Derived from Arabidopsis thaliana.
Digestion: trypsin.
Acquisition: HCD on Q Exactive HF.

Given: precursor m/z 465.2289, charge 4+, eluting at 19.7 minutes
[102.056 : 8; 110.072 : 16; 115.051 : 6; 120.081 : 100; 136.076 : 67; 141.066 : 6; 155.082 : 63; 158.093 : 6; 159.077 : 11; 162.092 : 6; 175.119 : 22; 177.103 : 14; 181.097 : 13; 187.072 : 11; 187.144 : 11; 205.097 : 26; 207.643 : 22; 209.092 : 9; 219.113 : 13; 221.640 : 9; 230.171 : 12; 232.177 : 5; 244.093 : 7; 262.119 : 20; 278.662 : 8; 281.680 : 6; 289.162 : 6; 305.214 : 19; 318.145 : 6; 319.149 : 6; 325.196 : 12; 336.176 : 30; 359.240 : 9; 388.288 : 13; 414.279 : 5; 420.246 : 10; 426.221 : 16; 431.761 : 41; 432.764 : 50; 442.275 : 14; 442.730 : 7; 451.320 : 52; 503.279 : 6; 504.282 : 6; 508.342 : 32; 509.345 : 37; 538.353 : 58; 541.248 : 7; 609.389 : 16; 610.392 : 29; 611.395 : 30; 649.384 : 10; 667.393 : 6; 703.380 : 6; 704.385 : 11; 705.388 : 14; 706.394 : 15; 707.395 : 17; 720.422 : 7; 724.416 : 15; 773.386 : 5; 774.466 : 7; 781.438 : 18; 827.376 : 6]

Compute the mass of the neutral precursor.
1856.886 Da, obtained as 4 × (m/z − 1.00728).

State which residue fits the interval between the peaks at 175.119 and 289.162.
Here the gap is 114.043, a match for asparagine (N) with its residue mass of 114.043.

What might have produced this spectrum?
[TMTpro]-HNDVNFGTQDHNR
Estimated confidence: almost certain

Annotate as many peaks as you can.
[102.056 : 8 [?]; 110.072 : 16 [imm. H]; 115.051 : 6 [?]; 120.081 : 100 [imm. F]; 136.076 : 67 [?]; 141.066 : 6 [?]; 155.082 : 63 [?]; 158.093 : 6 [y1-NH3]; 159.077 : 11 [?]; 162.092 : 6 [?]; 175.119 : 22 [y1]; 177.103 : 14 [?]; 181.097 : 13 [?]; 187.072 : 11 [?]; 187.144 : 11 [?]; 205.097 : 26 [?]; 207.643 : 22 [?]; 209.092 : 9 [?]; 219.113 : 13 [?]; 221.640 : 9 [b1++]; 230.171 : 12 [?]; 232.177 : 5 [?]; 244.093 : 7 [?]; 262.119 : 20 [y4-H2O++]; 278.662 : 8 [b2++]; 281.680 : 6 [?]; 289.162 : 6 [y2]; 305.214 : 19 [cleaved tag]; 318.145 : 6 [?]; 319.149 : 6 [?]; 325.196 : 12 [?]; 336.176 : 30 [b3++]; 359.240 : 9 [?]; 388.288 : 13 [?]; 414.279 : 5 [a1]; 420.246 : 10 [?]; 426.221 : 16 [y3]; 431.761 : 41 [?]; 432.764 : 50 [?]; 442.275 : 14 [b1]; 442.730 : 7 [b5++]; 451.320 : 52 [?]; 503.279 : 6 [?]; 504.282 : 6 [?]; 508.342 : 32 [?]; 509.345 : 37 [?]; 538.353 : 58 [?]; 541.248 : 7 [y4]; 609.389 : 16 [?]; 610.392 : 29 [?]; 611.395 : 30 [?]; 649.384 : 10 [?]; 667.393 : 6 [?]; 703.380 : 6 [?]; 704.385 : 11 [?]; 705.388 : 14 [?]; 706.394 : 15 [?]; 707.395 : 17 [?]; 720.422 : 7 [?]; 724.416 : 15 [?]; 773.386 : 5 [?]; 774.466 : 7 [?]; 781.438 : 18 [?]; 827.376 : 6 [y7]]

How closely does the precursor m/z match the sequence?
The error is +1.4 ppm, given a calculated m/z of 465.2282.

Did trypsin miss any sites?
It has none.